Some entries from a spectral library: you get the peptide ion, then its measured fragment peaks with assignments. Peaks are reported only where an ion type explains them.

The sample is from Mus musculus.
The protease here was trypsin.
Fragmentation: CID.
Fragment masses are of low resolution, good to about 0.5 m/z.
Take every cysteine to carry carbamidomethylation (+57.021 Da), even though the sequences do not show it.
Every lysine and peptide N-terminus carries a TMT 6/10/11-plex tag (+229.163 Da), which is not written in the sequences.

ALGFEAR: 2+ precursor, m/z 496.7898
mz:158.1 ab:43 (y1-NH3)
mz:175.2 ab:70 (y1)
mz:229.2 ab:51 (y2-NH3)
mz:246.2 ab:608 (y2)
mz:273.1 ab:24 (a1)
mz:301.2 ab:67 (b1)
mz:414.3 ab:48 (b2)
mz:487.8 ab:401 (precursor-H2O^2)
mz:579.2 ab:33 (y5)
mz:618.3 ab:82 (b4)
mz:619.3 ab:12 (b4 iso1)
mz:692.3 ab:87 (y6)
mz:719.3 ab:82 (a5)
mz:747.3 ab:999 (b5)
mz:748.3 ab:91 (b5 iso1)
mz:818.2 ab:136 (b6)
mz:819.3 ab:19 (b6 iso1)
Reliability: good

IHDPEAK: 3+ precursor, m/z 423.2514
mz:298.1 ab:231 (b3^2)
mz:337.3 ab:999 (y4^2)
mz:411.3 ab:383 (b5^2)
mz:417.2 ab:242 (precursor-H2O^3)
mz:595.2 ab:453 (b3)
mz:596.1 ab:101 (b3 iso1)
mz:673.2 ab:77 (y4)
Reliability: firm

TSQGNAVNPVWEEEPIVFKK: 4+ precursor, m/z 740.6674
mz:376.2 ab:125 (y1)
mz:394.8 ab:284 (b6^2)
mz:490.3 ab:112 (y4^2)
mz:588.5 ab:320 (y10^3)
mz:595.5 ab:505 (y6^2)
mz:599.1 ab:221 (b10^2)
mz:653.9 ab:955 (y12^3)
mz:660.0 ab:333 (y7^2)
mz:692.3 ab:885 (b11^2)
mz:724.7 ab:321 (y8^2 or y14^3)
mz:873.1 ab:108 (y10-H2O^2)
mz:882.3 ab:999 (y10^2)
mz:886.0 ab:373 (b14^2)
mz:887.3 ab:260 (b7)
mz:888.3 ab:121 (b7 iso1)
mz:931.8 ab:41 (y11^2)
mz:980.5 ab:363 (y12^2)
mz:1037.4 ab:995 (y13^2)
mz:1197.5 ab:94 (b10)
mz:1198.6 ab:74 (b10 iso1)
Reliability: firm